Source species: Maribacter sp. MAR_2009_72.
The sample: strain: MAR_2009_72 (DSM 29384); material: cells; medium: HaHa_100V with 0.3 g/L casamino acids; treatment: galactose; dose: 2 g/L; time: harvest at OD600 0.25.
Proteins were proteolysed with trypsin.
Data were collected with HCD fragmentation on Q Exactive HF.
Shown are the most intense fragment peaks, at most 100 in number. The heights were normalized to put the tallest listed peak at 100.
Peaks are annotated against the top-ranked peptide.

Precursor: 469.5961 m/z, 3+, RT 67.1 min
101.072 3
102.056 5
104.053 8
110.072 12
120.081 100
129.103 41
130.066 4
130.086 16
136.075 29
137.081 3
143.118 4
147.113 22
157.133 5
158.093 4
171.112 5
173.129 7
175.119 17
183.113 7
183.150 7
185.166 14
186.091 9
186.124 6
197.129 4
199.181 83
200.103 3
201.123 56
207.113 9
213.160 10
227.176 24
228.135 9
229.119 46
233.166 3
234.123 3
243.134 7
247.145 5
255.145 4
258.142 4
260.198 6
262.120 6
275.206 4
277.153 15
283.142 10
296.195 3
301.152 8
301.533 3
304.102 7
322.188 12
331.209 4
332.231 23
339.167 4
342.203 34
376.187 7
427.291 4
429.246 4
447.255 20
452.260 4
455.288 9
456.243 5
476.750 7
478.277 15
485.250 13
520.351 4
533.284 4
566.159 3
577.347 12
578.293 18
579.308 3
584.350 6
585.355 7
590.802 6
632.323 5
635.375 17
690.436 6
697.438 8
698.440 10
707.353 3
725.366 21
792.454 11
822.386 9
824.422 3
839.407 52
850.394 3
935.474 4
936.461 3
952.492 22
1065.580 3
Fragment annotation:
Imm-M 104.053
Imm-F 120.081
y1-H2O 129.103
y1-NH3 130.086
y1 147.113
GK internal 186.124
a2 199.181
ID-CO internal 201.123
b2 227.176
IN internal 228.135
ID internal 229.119
NF-CO internal 234.123
NF internal 262.120
y2 275.206
N[Deamidated]GK internal 301.152
y3 332.231
b3 342.203
a4 427.291
y4-H2O 429.246
y4 447.255
b4 455.288
DLIN internal 456.243
y8 2+ 476.750
y9 2+ 533.284
y5 578.293
y10 2+ 590.802
y6 725.366
y7-NH3 822.386
y7 839.407
y8-NH3 935.474
y8 952.492
y9 1065.580
Candidate: IIDLINFMN[Deamidated]GKK
Probability: 0.99
Modifications: deamidation on N9
Chemical formula: C64H107N15O18S
Calculated mass: 1405.7639 Da
Intensity explained: 63%
Backbone bonds with an ion: 10 of 11
Observed mass: 1405.766 Da
Order not fixed by the main ion series: none